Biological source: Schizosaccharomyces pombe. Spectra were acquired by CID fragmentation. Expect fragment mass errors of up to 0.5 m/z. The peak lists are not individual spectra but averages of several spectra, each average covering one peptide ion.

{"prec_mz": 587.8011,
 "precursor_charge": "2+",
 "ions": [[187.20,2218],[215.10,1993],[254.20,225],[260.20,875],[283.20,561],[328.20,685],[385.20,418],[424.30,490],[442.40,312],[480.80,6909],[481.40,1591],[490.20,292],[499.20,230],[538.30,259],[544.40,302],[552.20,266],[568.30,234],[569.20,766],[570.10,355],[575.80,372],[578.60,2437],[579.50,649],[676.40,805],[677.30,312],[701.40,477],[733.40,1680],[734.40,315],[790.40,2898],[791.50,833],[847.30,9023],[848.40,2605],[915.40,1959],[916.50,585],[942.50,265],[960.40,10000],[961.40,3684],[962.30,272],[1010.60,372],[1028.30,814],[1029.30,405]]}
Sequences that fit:
#1 TLLGGGGEDDIK 99%
PTMs: none | Formula: C49H83N13O20 | Matched intensity: 86% | Cleavages seen: 7 of 11 | Organism: Schizosaccharomyces pombe | Stretches of unproven order: T1-L2, G7-E8, I11-K12
Fragment assignments:
a2	187.20
b2	215.10
y2	260.20
b3	328.20
b4	385.20
y10^2	480.80
y4	490.20
b6	499.20
b7-H2O	538.30
prec-H2O^2	578.60
y6	676.40
y6 M+1	677.30
y7	733.40
y7 M+1	734.40
y8	790.40
y8 M+1	791.50
y9	847.30
y9 M+1	848.40
b10	915.40
b10 M+1	916.50
y10-H2O	942.50
y10	960.40
y10 M+1	961.40
b11-H2O	1010.60